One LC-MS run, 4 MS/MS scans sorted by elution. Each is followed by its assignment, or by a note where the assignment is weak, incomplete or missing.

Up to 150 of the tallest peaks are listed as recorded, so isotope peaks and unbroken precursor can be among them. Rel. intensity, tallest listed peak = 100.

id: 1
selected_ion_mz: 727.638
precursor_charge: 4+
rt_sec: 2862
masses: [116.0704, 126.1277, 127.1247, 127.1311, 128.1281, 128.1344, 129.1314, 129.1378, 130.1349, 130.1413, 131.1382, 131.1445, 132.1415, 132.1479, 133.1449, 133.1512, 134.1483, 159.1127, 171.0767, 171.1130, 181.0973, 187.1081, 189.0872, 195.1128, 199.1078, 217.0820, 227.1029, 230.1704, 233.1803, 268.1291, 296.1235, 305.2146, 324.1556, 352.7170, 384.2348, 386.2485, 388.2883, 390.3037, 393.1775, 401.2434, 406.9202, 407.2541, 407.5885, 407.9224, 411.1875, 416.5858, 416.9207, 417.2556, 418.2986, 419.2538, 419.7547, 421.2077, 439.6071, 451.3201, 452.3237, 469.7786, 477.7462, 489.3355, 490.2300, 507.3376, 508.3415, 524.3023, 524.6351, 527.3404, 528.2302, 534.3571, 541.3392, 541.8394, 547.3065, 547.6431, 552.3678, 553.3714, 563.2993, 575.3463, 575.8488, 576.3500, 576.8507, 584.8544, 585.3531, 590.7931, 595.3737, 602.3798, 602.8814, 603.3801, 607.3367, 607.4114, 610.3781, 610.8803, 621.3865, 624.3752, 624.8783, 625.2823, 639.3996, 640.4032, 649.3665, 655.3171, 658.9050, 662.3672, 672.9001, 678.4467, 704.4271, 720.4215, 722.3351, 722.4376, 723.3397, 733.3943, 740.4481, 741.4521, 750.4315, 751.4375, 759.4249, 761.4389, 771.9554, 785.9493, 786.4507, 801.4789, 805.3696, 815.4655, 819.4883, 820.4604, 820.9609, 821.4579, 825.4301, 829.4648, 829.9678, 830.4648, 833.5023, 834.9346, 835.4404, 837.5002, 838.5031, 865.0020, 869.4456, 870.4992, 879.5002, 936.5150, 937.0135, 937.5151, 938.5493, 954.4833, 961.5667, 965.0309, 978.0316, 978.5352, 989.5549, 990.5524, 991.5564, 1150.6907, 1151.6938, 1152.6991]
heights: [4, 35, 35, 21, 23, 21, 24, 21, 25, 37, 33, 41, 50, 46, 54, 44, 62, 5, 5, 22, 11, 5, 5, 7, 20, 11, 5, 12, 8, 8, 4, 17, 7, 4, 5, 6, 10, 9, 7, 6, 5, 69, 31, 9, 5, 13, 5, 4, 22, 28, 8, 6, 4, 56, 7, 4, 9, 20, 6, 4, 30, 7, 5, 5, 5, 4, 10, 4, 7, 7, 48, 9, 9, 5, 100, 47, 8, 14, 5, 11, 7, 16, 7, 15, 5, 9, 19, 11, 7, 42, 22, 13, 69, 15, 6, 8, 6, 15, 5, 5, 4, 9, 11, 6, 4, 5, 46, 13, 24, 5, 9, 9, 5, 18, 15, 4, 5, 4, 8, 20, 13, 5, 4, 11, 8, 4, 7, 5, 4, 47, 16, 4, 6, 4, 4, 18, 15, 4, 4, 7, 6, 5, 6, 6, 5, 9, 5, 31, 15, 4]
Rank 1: (+304.21)-IAC(+57.02)K(+304.21)S(+79.97)PPPESVDTPTSTK(+304.21)
Est. probability: 0.99
Chemical formula: C105[13C]21H211N24[15N]6O42PS
Source protein: Proliferation marker protein Ki-67 (MKI67, P46013)
Assignments:
126.1277 → reporter ion
127.1247 → reporter ion
127.1311 → reporter ion
128.1281 → reporter ion
128.1344 → reporter ion
129.1314 → reporter ion
129.1378 → reporter ion
130.1349 → reporter ion
130.1413 → reporter ion
131.1382 → reporter ion
131.1445 → reporter ion
132.1415 → reporter ion
132.1479 → reporter ion
133.1449 → reporter ion
133.1512 → reporter ion
134.1483 → reporter ion
159.1127 → internal-SV-CO
171.0767 → internal-TS-H2O
171.1130 → internal-TP-CO
181.0973 → internal-TP-H2O
187.1081 → internal-SV
189.0872 → internal-TS
195.1128 → internal-PP
199.1078 → internal-TP
217.0820 → internal-ES
227.1029 → internal-PE
305.2146 → cleaved tag
324.1556 → internal-PPE
390.3037 → a1
411.1875 → internal-PPES
418.2986 → b1
419.2538 → y5^2+
419.7547 → y5^2+ iso1
421.2077 → internal-PPPE
451.3201 → y1
452.3237 → y1 iso1
469.7786 → y6^2+
489.3355 → b2
528.2302 → internal-PESVD
534.3571 → y2-H2O
541.3392 → b4^2+
541.8394 → b4^2+ iso1
552.3678 → y2
553.3714 → y2 iso1
575.8488 → b5-H3PO4^2+
576.3500 → b5-H3PO4^2+ iso1
576.8507 → b5-H3PO4^2+ iso2
621.3865 → y3-H2O
624.3752 → b6-H3PO4^2+
624.8783 → b6-H3PO4^2+ iso1
625.2823 → internal-PPESVD
639.3996 → y3
640.4032 → y3 iso1
649.3665 → b3
672.9001 → b7-H3PO4^2+
722.4376 → y4-H2O
733.3943 → y11^2+
740.4481 → y4
741.4521 → y4 iso1
785.9493 → b9-H3PO4^2+
786.4507 → b9-H3PO4^2+ iso1
819.4883 → y5-H2O
829.4648 → b10-H3PO4^2+
829.9678 → b10-H3PO4^2+ iso1
830.4648 → b10-H3PO4^2+ iso2
834.9346 → b9^2+
835.4404 → b9^2+ iso1
837.5002 → y5
838.5031 → y5 iso1
869.4456 → b10-H2O^2+
936.5150 → b12-H3PO4^2+
937.0135 → b12-H3PO4^2+ iso1
937.5151 → b12-H3PO4^2+ iso2
938.5493 → y6
1150.6907 → b5-H3PO4
1151.6938 → b5-H3PO4 iso1
1152.6991 → b5-H3PO4 iso2

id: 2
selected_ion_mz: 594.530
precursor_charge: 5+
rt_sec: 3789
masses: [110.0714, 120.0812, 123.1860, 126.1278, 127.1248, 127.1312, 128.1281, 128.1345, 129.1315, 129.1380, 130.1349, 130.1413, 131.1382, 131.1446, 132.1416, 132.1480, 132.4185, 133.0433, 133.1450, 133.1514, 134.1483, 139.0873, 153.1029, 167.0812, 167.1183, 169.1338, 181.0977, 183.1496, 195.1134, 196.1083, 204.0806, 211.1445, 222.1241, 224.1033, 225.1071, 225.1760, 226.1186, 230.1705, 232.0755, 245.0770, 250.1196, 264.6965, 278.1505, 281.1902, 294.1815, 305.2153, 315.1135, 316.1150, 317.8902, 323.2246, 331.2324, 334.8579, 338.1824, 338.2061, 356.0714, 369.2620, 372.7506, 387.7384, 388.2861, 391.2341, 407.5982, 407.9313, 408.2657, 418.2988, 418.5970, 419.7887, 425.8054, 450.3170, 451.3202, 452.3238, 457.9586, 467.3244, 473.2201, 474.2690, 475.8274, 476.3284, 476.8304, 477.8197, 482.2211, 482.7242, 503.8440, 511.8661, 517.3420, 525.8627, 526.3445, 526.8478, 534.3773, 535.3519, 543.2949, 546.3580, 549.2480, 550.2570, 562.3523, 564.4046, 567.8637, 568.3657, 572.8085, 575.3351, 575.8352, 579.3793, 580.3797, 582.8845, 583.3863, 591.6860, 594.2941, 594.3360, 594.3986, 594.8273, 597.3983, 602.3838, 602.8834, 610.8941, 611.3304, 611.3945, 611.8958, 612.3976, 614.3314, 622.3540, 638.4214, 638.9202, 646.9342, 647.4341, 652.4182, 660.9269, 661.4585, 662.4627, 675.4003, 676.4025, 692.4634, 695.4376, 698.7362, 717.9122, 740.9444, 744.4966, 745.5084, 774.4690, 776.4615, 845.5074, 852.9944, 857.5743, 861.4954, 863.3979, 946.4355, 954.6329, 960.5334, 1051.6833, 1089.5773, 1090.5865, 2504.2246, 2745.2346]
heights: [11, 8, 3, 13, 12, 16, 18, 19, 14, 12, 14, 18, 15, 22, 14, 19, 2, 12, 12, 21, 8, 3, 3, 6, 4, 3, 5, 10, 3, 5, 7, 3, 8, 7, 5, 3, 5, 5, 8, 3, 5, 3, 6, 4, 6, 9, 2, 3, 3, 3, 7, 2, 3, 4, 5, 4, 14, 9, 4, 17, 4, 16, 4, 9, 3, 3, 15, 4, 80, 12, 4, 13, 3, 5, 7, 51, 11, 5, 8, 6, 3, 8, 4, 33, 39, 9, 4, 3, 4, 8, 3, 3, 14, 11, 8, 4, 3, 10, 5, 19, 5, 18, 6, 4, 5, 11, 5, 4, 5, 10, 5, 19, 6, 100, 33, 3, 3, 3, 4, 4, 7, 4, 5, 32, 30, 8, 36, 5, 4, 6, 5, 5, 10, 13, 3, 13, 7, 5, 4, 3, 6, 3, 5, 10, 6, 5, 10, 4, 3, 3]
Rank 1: (+304.21)-K(+304.21)LTVNGVC(+57.02)AST(+79.97)PPLT(+79.97)PIK(+304.21)
Est. probability: 0.70
Close rivals: (+304.21)-K(+304.21)LTVNGVC(+57.02)AS(+79.97)TPPLT(+79.97)PIK(+304.21) 0.25
The peaks do not settle the modification site.
Source protein: ERBB receptor feedback inhibitor 1 (ERRFI1, Q9UJM3)
Assignments, taking the likeliest candidate:
126.1278 → reporter ion
127.1248 → reporter ion
127.1312 → reporter ion
128.1281 → reporter ion
128.1345 → reporter ion
129.1315 → reporter ion
129.1380 → reporter ion
130.1349 → reporter ion
130.1413 → reporter ion
131.1382 → reporter ion
131.1446 → reporter ion
132.1416 → reporter ion
132.1480 → reporter ion
133.0433 → imm C(cam)
133.1450 → reporter ion
133.1514 → reporter ion
134.1483 → reporter ion
167.1183 → internal-PP-CO
183.1496 → internal-PL-CO
195.1134 → internal-PP
204.0806 → internal-C(+57.02)A-CO
211.1445 → internal-PL
232.0755 → internal-C(+57.02)A
305.2153 → cleaved tag
331.2324 → y3^2+
369.2620 → b1^2+
372.7506 → y4-H3PO4^2+
425.8054 → b2^2+
451.3202 → y1
452.3238 → y1 iso1
467.3244 → b3-H2O^2+
476.3284 → b3^2+
476.8304 → b3^2+ iso1
477.8197 → y6-H3PO4^2+
525.8627 → b4^2+
526.3445 → y7-H3PO4^2+
526.8478 → y7-H3PO4^2+ iso1
564.4046 → y2
575.3351 → y7^2+
575.8352 → y7^2+ iso1
582.8845 → b5^2+
583.3863 → b5^2+ iso1
602.3838 → b6-H2O^2+
602.8834 → b6-H2O^2+ iso1
611.3945 → b6^2+
611.8958 → b6^2+ iso1
612.3976 → b6^2+ iso2
652.4182 → b7-NH3^2+
660.9269 → b7^2+
661.4585 → y3
662.4627 → y3 iso1
740.9444 → b8^2+
744.4966 → y4-H3PO4
776.4615 → b9^2+
857.5743 → y5-H3PO4
861.4954 → b11-H3PO4^2+
954.6329 → y6-H3PO4
1051.6833 → y7-H3PO4

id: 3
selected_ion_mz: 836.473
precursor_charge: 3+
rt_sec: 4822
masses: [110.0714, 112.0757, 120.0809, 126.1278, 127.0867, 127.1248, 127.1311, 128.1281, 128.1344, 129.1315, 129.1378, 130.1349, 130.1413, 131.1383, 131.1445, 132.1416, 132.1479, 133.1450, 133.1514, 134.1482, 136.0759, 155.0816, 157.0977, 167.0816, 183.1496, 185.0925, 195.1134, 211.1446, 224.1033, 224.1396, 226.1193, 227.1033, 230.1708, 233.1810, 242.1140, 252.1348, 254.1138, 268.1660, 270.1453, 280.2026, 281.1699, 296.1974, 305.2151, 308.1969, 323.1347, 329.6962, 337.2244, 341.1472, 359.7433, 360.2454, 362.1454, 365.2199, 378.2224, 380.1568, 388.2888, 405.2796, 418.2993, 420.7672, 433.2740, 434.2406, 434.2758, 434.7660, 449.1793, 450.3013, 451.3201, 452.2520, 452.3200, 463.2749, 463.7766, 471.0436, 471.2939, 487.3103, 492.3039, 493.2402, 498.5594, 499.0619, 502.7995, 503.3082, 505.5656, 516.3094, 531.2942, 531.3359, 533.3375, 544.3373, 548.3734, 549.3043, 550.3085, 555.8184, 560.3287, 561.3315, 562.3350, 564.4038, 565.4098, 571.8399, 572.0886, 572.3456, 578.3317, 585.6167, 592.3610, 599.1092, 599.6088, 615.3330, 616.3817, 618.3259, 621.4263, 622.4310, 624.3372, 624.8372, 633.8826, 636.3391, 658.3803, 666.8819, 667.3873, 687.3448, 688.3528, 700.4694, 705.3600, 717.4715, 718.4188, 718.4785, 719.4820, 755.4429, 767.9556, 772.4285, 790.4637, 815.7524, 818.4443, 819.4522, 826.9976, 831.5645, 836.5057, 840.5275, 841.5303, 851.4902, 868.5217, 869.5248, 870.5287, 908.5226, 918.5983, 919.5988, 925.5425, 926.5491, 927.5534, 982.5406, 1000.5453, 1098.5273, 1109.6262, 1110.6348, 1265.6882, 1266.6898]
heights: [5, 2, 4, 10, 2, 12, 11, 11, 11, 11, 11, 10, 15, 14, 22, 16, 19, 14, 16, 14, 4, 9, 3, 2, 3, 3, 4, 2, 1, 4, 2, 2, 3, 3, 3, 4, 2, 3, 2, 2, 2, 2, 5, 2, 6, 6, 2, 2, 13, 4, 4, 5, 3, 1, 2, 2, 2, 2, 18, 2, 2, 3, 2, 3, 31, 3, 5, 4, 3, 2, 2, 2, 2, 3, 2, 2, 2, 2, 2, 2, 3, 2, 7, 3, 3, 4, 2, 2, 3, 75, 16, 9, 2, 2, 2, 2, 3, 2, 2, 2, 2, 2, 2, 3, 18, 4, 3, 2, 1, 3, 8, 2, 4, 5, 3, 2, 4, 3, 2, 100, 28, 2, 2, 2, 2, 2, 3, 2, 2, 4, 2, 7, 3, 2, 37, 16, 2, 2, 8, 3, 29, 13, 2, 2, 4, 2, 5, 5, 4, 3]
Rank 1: (+304.21)-QQPPLGPSSS(+79.97)LLSLPGLK(+304.21)
Est. probability: 0.55
Close rivals: (+304.21)-QQPPLGPSS(+79.97)SLLSLPGLK(+304.21) 0.40
The peaks do not settle the modification site.
Source protein: TBC1 domain family member 10B (TBC1D10B, Q4KMP7)
Assignments, taking the likeliest candidate:
126.1278 → reporter ion
127.0867 → internal-GP-CO
127.1248 → reporter ion
127.1311 → reporter ion
128.1281 → reporter ion
128.1344 → reporter ion
129.1315 → reporter ion
129.1378 → reporter ion
130.1349 → reporter ion
130.1413 → reporter ion
131.1383 → reporter ion
131.1445 → reporter ion
132.1416 → reporter ion
132.1479 → reporter ion
133.1450 → reporter ion
133.1514 → reporter ion
134.1482 → reporter ion
155.0816 → internal-GP
157.0977 → internal-PS-CO
167.0816 → internal-PS-H2O
183.1496 → internal-PL-CO
185.0925 → internal-PS
195.1134 → internal-PP
211.1446 → internal-PL
224.1033 → internal-GPS-H2O
226.1193 → internal-QP
242.1140 → internal-GPS
268.1660 → internal-PLG
305.2151 → cleaved tag
308.1969 → internal-PPL
359.7433 → y4^2+
360.2454 → y4^2+ iso1
365.2199 → internal-PPLG
405.2796 → a1
433.2740 → b1
434.2758 → b1 iso1
451.3201 → y1
452.2520 → internal-PLGPS
452.3200 → y1 iso1
533.3375 → a2
549.3043 → internal-PPLGPS
550.3085 → internal-PPLGPS iso1
561.3315 → b2
562.3350 → b2 iso1
564.4038 → y2
565.4098 → y2 iso1
621.4263 → y3
622.4310 → y3 iso1
658.3803 → b3
700.4694 → y4-H2O
718.4785 → y4
719.4820 → y4 iso1
755.4429 → b4
831.5645 → y5
840.5275 → a5
841.5303 → a5 iso1
851.4902 → b5-NH3
868.5217 → b5
869.5248 → b5 iso1
870.5287 → b5 iso2
908.5226 → b6-NH3
918.5983 → y6
919.5988 → y6 iso1
925.5425 → b6
926.5491 → b6 iso1
927.5534 → b6 iso2
1109.6262 → b8
1110.6348 → b8 iso1
1265.6882 → b10-H3PO4
1266.6898 → b10-H3PO4 iso1

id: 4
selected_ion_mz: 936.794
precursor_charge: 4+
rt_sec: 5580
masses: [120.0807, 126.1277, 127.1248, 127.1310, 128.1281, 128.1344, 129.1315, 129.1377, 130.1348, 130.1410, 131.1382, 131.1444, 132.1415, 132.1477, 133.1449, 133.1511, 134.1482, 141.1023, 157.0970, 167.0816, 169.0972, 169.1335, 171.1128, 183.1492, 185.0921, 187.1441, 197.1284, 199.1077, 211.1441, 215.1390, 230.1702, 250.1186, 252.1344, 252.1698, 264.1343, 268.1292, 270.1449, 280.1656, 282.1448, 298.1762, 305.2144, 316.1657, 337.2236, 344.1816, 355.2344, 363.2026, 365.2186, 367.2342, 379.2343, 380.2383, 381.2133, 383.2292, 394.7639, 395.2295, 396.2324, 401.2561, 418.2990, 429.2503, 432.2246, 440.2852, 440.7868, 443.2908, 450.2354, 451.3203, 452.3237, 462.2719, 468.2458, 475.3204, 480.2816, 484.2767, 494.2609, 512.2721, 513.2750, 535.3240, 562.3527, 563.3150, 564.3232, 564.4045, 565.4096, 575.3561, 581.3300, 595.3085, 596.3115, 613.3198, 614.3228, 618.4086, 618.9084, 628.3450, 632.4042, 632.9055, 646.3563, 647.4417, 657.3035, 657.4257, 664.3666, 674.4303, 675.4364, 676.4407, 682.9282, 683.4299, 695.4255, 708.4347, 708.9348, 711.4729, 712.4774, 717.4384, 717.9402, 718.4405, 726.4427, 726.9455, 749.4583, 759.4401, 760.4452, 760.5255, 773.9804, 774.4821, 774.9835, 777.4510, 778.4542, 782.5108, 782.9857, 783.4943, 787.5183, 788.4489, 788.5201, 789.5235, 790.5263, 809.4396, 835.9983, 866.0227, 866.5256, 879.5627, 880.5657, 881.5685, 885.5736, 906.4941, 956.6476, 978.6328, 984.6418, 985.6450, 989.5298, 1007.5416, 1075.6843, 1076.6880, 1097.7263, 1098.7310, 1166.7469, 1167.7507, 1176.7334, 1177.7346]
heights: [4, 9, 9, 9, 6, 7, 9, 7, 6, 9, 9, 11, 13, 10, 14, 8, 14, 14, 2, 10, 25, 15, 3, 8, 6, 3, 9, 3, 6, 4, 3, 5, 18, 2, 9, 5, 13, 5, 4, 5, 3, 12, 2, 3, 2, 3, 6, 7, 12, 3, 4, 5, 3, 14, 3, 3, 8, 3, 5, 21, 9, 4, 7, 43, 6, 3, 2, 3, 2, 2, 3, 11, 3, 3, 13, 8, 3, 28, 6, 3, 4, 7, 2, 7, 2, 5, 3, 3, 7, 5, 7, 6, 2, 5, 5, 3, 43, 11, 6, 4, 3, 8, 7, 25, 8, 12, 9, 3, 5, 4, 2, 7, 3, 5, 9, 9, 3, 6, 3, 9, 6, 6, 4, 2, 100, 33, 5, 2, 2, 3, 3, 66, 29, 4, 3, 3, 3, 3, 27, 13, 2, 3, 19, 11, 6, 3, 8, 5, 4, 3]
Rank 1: (+304.21)-LGSLLPVLS(+79.97)PTSLPSPLPATLETPVPAFLK(+304.21)
Est. probability: 0.98
Chemical formula: C161[13C]14H290N33[15N]4O49P
Source protein: Nestin (NES, P48681)
Assignments:
120.0807 → imm F
126.1277 → reporter ion
127.1248 → reporter ion
127.1310 → reporter ion
128.1281 → reporter ion
128.1344 → reporter ion
129.1315 → reporter ion
129.1377 → reporter ion
130.1348 → reporter ion
130.1410 → reporter ion
131.1382 → reporter ion
131.1444 → reporter ion
132.1415 → reporter ion
132.1477 → reporter ion
133.1449 → reporter ion
133.1511 → reporter ion
134.1482 → reporter ion
141.1023 → internal-PA-CO
157.0970 → internal-PS-CO
167.0816 → internal-PS-H2O
169.0972 → internal-PA
169.1335 → internal-PV-CO
171.1128 → internal-PT-CO
183.1492 → internal-LP-CO
185.0921 → internal-PS
187.1441 → internal-TL-CO
197.1284 → internal-PV
199.1077 → internal-PT
211.1441 → internal-LP
215.1390 → internal-TL
252.1344 → internal-PAT-H2O
264.1343 → internal-PSP-H2O
270.1449 → internal-PAT
280.1656 → internal-SLP-H2O
282.1448 → internal-PSP
298.1762 → internal-SLP
305.2144 → cleaved tag
316.1657 → internal-PAF
344.1816 → internal-TLE
365.2186 → internal-PVPA
379.2343 → internal-PLPA
380.2383 → internal-PLPA iso1
383.2292 → internal-LPAT
395.2295 → internal-LPSP
396.2324 → internal-LPSP iso1
418.2990 → b1
429.2503 → internal-PAFL
440.2852 → y5^2+
440.7868 → y5^2+ iso1
451.3203 → y1
452.3237 → y1 iso1
475.3204 → b2
480.2816 → internal-PLPAT
512.2721 → internal-PATLE
513.2750 → internal-PATLE iso1
562.3527 → b3
563.3150 → internal-PSPLPA
564.3232 → internal-PSPLPA iso1
564.4045 → y2
565.4096 → y2 iso1
613.3198 → internal-PATLET
614.3228 → internal-PATLET iso1
647.4417 → a4
657.4257 → b4-H2O
675.4364 → b4
676.4407 → b4 iso1
711.4729 → y3
712.4774 → y3 iso1
760.5255 → a5
782.5108 → y4
788.5201 → b5
789.5235 → b5 iso1
790.5263 → b5 iso2
879.5627 → y5
880.5657 → y5 iso1
881.5685 → y5 iso2
885.5736 → b6
956.6476 → a7
978.6328 → y6
984.6418 → b7
985.6450 → b7 iso1
1075.6843 → y7
1076.6880 → y7 iso1
1097.7263 → b8
1098.7310 → b8 iso1
1166.7469 → b9-H3PO4
1167.7507 → b9-H3PO4 iso1
1176.7334 → y8
1177.7346 → y8 iso1

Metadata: Organism of origin: Homo sapiens. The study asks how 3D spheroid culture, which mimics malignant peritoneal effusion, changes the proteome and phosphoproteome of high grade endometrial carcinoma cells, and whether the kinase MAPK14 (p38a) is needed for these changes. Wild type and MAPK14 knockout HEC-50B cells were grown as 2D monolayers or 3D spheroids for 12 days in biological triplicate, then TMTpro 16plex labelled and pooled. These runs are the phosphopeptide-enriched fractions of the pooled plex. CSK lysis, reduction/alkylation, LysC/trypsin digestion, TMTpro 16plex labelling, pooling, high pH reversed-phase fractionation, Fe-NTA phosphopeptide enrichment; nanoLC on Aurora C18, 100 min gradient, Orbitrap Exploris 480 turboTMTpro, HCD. The sample: strain: HEC-50B; material: cells; time: 12 days culture; extract: phosphopeptides (Fe-NTA enrichment); mixed conditions: wild type and MAPK14 knockout, 2D monolayer and 3D spheroid; fraction: 3. Proteins were subjected to digestion with trypsin. Spectra were acquired by HCD fragmentation; the instrument was Orbitrap Exploris 480.